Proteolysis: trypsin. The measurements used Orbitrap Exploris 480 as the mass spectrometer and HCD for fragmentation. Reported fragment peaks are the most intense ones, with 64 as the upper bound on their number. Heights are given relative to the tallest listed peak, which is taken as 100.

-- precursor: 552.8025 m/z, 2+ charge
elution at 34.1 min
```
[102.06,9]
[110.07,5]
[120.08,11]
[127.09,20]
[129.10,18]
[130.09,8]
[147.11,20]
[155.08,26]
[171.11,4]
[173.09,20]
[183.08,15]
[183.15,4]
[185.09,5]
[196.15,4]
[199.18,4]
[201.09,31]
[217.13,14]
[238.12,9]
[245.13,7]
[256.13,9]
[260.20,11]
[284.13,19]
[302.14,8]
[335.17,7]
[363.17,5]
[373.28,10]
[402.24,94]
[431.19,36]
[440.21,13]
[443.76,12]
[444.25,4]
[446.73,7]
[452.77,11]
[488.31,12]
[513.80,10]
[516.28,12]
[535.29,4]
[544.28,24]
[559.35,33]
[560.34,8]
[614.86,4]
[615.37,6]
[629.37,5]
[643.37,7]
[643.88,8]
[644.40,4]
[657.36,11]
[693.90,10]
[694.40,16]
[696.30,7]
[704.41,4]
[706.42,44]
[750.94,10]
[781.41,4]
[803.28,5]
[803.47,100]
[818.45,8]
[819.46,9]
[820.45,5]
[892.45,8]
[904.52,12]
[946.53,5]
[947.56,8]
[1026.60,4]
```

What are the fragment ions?
102.06 (a1), 120.08 (Imm-F), 129.10 (y1-H2O), 130.09 (y1-NH3), 147.11 (y1), 173.09 (a2), 183.08 (b2-H2O), 201.09 (b2), 217.13 (int PF-CO), 245.13 (int PF), 260.20 (y2), 284.13 (b3-H2O), 302.14 (b3), 373.28 (y3), 402.24 (y7++), 431.19 (int PFAD), 443.76 (y8-H2O++), 444.25 (y8-NH3++), 452.77 (y8++), 488.31 (y4), 544.28 (int PFADI), 559.35 (y5), 657.36 (int PFADIL), 706.42 (y6), 803.47 (y7), 904.52 (y8)

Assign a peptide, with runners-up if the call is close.
EATPFADILK
How sure: 99%

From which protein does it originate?
Amino acid ABC transporter substrate-binding protein (C3Y92_06655, A0A4P6HIF3, Solidesulfovibrio carbinolicus), residues 124 to 133.

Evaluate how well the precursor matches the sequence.
m/z (calc) = 552.8004; error = +3.8 ppm.

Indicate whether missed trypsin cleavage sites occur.
No.

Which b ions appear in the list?
b2 and b3.